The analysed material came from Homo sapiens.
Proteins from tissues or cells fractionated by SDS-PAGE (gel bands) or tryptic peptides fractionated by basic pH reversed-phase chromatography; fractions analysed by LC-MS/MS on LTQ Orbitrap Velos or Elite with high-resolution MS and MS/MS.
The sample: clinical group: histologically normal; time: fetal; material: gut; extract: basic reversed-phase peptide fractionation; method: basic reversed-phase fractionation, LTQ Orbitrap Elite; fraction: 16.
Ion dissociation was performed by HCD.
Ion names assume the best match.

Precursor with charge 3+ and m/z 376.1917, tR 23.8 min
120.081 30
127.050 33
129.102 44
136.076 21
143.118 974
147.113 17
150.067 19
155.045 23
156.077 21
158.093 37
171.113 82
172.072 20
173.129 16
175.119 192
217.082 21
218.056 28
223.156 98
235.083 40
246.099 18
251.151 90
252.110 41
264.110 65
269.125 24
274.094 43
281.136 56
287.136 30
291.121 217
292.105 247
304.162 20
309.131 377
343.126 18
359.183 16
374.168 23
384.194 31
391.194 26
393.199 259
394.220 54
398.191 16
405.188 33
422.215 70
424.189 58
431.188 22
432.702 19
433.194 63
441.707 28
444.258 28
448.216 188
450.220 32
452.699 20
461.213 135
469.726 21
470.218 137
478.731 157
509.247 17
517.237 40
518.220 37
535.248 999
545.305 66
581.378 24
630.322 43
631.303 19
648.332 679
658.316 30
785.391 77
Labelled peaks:
y5	535.25
a2	143.12
y6	648.33
internal-GNH	309.13
y7++	393.20
y1	175.12
y4	448.22
y9++	478.73
y9-NH3++	470.22
internal-HL-CO	223.16
internal-HL	251.15
b2	171.11
y7	785.39
internal-LGNH	422.22
y6-H2O	630.32
internal-NH	252.11
y5-H2O	517.24
y5-NH3	518.22
y1-NH3	158.09
y8++	450.22
y7-H2O++	384.19
y2-NH3	287.14
y8-NH3++	441.71
y3	391.19
y3-NH3	374.17
y4-NH3	431.19
y9-H2O++	469.73
internal-SE	217.08
internal-GN	172.07
y2	304.16
y6-NH3	631.30
Sequences that fit:
- GLGNHLSGSER (0.99)
Chemical formula: C45H75N17O17; Bond coverage: 9 of 10; From protein: Transforming growth factor-beta-induced protein ig-h3 (TGFBI, Q15582); Order not shown by the fragments: G1-L2